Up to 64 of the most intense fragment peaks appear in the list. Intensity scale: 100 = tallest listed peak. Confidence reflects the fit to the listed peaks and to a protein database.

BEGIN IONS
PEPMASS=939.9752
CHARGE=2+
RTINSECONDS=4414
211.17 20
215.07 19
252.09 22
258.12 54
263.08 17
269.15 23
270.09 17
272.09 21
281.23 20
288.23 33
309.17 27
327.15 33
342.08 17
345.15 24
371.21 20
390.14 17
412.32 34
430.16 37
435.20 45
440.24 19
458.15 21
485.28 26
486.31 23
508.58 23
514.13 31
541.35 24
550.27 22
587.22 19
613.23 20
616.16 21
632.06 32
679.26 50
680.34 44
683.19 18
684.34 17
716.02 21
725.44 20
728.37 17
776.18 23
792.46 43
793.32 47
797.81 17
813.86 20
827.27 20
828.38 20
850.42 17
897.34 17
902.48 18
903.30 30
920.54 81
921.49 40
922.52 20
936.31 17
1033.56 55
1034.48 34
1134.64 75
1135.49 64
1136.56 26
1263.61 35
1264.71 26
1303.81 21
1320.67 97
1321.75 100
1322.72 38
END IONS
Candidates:
#1 EASGLTGETIQIEDFIR - 99%
Modifications: none; Formula: C81H131N21O30; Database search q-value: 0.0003; Cleavage: one end was not made by the enzyme; Residues whose order the peaks leave open: E1-G4, I16-R17
Peak labels:
mz,ion
288.23,y2
435.20,y3
550.27,y4
679.26,y5
792.46,y6
920.54,y7
1033.56,y8
1134.64,y9
1263.61,y10
1320.67,y11
345.15,b4
458.15,b5
616.16,b7
902.48,y7-H2O
327.15,b4-H2O
440.24,b5-H2O
541.35,b6-H2O
828.38,b9-H2O
921.49,y7 M+1
1034.48,y8 M+1
1135.49,y9 M+1
1264.71,y10 M+1
1321.75,y11 M+1

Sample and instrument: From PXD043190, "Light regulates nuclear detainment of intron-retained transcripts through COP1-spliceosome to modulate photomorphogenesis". The sample was taken from Arabidopsis thaliana. The digestion used trypsin. Spectra were acquired by HCD fragmentation; the instrument was Orbitrap Fusion. The fragment scans are low resolution (about ±0.5 m/z).